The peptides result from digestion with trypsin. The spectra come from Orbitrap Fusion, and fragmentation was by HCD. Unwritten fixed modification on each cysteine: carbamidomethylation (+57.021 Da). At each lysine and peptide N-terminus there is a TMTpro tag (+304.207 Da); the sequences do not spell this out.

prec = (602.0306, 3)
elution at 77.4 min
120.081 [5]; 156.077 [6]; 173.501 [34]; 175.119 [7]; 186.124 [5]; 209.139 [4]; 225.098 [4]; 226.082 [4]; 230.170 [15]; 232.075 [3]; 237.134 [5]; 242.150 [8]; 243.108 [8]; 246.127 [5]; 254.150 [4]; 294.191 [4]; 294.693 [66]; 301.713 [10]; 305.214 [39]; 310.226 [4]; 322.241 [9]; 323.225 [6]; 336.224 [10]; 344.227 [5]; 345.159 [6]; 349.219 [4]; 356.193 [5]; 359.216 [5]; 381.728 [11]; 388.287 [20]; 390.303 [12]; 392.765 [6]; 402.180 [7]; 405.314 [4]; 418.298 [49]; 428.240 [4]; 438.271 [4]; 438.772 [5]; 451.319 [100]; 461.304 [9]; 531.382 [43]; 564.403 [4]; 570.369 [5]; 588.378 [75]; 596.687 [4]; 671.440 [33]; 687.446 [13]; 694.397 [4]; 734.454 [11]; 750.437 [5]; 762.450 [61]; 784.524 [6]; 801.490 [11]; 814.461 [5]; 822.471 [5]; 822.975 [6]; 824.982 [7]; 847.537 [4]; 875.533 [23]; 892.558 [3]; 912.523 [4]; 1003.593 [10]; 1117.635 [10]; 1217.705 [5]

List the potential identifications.
* LLACLQNVHK, probability 0.99

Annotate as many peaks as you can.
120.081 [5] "unknown"; 156.077 [6] "unknown"; 173.501 [34] "unknown"; 175.119 [7] "unknown"; 186.124 [5] "unknown"; 209.139 [4] "internal VH-CO"; 225.098 [4] "unknown"; 226.082 [4] "unknown"; 230.170 [15] "unknown"; 232.075 [3] "internal AC"; 237.134 [5] "internal VH"; 242.150 [8] "internal LQ"; 243.108 [8] "internal QN"; 246.127 [5] "unknown"; 254.150 [4] "unknown"; 294.191 [4] "unknown"; 294.693 [66] "y2^2+"; 301.713 [10] "unknown"; 305.214 [39] "whole tag"; 310.226 [4] "unknown"; 322.241 [9] "unknown"; 323.225 [6] "unknown"; 336.224 [10] "unknown"; 344.227 [5] "y3^2+"; 345.159 [6] "internal LAC"; 349.219 [4] "unknown"; 356.193 [5] "internal LQN"; 359.216 [5] "unknown"; 381.728 [11] "unknown"; 388.287 [20] "unknown"; 390.303 [12] "a1"; 392.765 [6] "unknown"; 402.180 [7] "internal CLQ"; 405.314 [4] "unknown"; 418.298 [49] "b1"; 428.240 [4] "unknown"; 438.271 [4] "unknown"; 438.772 [5] "unknown"; 451.319 [100] "y1"; 461.304 [9] "unknown"; 531.382 [43] "b2"; 564.403 [4] "unknown"; 570.369 [5] "y2-H2O"; 588.378 [75] "y2"; 596.687 [4] "unknown"; 671.440 [33] "unknown"; 687.446 [13] "y3"; 694.397 [4] "unknown"; 734.454 [11] "a4"; 750.437 [5] "unknown"; 762.450 [61] "b4"; 784.524 [6] "unknown"; 801.490 [11] "y4"; 814.461 [5] "unknown"; 822.471 [5] "unknown"; 822.975 [6] "unknown"; 824.982 [7] "unknown"; 847.537 [4] "a5"; 875.533 [23] "b5"; 892.558 [3] "unknown"; 912.523 [4] "y5-NH3"; 1003.593 [10] "b6"; 1117.635 [10] "b7"; 1217.705 [5] "unknown"

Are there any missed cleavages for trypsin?
None present.

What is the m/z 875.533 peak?
The peak at m/z 875.533 is b5: the first 5 residues (LLACL), charge 1+.

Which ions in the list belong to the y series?
y1, y2, y3 and y4.

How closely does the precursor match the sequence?
The m/z calculates to 602.0301, so the error is +0.8 ppm.